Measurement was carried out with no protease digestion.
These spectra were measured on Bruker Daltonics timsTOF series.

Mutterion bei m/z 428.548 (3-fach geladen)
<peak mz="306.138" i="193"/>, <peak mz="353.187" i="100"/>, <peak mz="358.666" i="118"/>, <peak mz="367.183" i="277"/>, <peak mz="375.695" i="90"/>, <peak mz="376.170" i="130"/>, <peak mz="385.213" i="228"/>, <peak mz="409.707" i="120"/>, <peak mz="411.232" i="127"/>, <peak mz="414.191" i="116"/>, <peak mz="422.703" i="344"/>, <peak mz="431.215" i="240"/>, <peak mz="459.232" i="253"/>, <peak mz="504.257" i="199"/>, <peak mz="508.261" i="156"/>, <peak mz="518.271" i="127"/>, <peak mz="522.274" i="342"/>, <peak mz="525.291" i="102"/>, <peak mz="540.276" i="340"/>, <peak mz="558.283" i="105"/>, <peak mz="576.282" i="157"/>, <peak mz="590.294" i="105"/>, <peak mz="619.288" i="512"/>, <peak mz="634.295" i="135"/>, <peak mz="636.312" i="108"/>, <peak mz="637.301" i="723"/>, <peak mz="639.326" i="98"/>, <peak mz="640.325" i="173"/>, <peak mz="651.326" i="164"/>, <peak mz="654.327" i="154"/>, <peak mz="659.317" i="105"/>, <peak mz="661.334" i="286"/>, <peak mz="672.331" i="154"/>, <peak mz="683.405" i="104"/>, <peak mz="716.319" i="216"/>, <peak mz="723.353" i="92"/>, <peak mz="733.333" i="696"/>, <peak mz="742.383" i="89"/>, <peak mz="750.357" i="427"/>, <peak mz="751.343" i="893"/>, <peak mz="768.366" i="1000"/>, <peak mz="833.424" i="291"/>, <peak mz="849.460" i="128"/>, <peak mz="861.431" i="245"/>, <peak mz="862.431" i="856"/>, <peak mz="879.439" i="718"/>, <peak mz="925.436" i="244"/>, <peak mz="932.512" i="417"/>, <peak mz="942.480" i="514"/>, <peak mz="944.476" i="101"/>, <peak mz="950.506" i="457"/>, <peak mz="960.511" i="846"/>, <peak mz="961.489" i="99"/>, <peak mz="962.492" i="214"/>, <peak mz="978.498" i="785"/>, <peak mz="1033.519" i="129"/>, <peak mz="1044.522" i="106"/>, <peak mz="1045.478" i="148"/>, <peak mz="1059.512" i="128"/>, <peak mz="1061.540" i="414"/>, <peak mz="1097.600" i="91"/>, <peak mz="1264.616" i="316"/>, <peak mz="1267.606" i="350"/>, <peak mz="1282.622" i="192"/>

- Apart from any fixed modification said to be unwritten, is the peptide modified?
  Modifications to report: none.

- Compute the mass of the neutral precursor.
  1282.622 Da; that is (m/z − 1.00728) times 3.

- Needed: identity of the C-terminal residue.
  W (tryptophan).

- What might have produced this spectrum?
  * EVRHDNKVTW 99%

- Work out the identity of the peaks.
  306.138 (y2), 367.183 (b6-H2O++), 376.170 (b6++), 385.213 (b3), 431.215 (b7-H2O++), 504.257 (b4-H2O), 508.261 (internal-VRHD), 522.274 (b4), 540.276 (b9++), 619.288 (b5-H2O), 637.301 (b5), 723.353 (a6), 733.333 (b6-H2O), 751.343 (b6), 861.431 (b7-H2O), 862.431 (b7-NH3), 879.439 (b7), 950.506 (a8), 960.511 (b8-H2O), 961.489 (b8-NH3), 978.498 (b8), 1061.540 (b9-H2O)